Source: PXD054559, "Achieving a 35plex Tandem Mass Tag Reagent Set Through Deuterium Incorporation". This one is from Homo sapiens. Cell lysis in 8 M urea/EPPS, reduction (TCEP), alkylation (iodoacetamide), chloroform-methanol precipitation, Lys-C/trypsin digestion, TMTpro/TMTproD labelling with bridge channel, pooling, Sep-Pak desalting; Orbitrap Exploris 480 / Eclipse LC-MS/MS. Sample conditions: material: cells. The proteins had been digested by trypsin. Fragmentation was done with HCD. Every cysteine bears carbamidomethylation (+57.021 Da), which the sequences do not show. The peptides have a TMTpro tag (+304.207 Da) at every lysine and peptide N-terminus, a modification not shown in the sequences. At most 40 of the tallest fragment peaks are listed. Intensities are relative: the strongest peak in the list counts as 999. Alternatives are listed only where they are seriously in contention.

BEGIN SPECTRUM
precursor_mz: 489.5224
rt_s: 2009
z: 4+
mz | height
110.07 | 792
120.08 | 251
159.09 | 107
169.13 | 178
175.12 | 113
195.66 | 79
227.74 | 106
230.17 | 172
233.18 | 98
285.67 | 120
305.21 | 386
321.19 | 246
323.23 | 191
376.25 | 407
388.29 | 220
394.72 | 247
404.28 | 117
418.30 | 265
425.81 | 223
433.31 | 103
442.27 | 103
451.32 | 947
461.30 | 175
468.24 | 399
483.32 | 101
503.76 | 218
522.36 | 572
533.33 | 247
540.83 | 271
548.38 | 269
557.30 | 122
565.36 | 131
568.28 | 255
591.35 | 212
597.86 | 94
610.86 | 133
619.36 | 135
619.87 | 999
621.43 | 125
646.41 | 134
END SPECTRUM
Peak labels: H immonium 110.07; F immonium 120.08; b2++ 285.67; tag ion 305.21; b3++ 321.19; b4++ 394.72; y1-H2O 433.31; b1 442.27; y1 451.32; b5++ 468.24; b6++ 503.76; y2 565.36; b7++ 568.28; y3-NH3 619.36
Likeliest peptide: HQAFM(+15.99)AELAANK (confidence 99%)
Calculated monoisotopic mass: 1954.0592 Da; Share of listed intensity explained: 43%; Bonds covered: 9 of 11; From protein: Spectrin beta chain, non-erythrocytic 2 (SPTBN2, O15020); Location: 1319-1330; Observed mass: 1954.060 Da; Order taken from the database: L8-A10